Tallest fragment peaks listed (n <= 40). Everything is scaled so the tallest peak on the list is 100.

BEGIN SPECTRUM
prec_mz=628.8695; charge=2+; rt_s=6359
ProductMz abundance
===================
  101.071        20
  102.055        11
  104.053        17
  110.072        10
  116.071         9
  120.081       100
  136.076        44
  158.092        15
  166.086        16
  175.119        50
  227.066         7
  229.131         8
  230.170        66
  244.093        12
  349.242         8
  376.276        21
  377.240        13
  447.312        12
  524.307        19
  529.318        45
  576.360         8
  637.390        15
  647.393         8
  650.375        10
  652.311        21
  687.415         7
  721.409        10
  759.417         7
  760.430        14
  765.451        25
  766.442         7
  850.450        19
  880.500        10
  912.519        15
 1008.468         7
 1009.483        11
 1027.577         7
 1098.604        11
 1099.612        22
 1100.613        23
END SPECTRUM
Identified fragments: 175.119 [y1 +R], 880.500 [y7], 377.240 [b1 +(+229.16)-F], 524.307 [b2 +F], 637.390 [b3 +I], 765.451 [b4 +Q], 912.519 [b5 +F], 158.092 [y1-NH3], 229.131 [y2-NH3], 349.242 [a1], 101.071 [Imm-Q], 120.081 [Imm-F], 230.170 [tag ion]
Best candidate: (+229.16)-FFIQFVAR (very high)
Chemical formula: C60[13C]4H94N13[15N]O12
Calculated mass: 1255.7280 Da
Precursor mass error: -2.8 ppm
Intensity explained: 48%
Bonds covered: 6 of 7
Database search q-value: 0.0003
Measured neutral mass: 1255.724 Da

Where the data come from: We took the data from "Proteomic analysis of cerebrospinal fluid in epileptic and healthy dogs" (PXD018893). Sample: Canis lupus familiaris. Conditions of this sample: material: cerebrospinal fluid. Proteins were proteolysed with trypsin. Measured on Q Exactive Plus.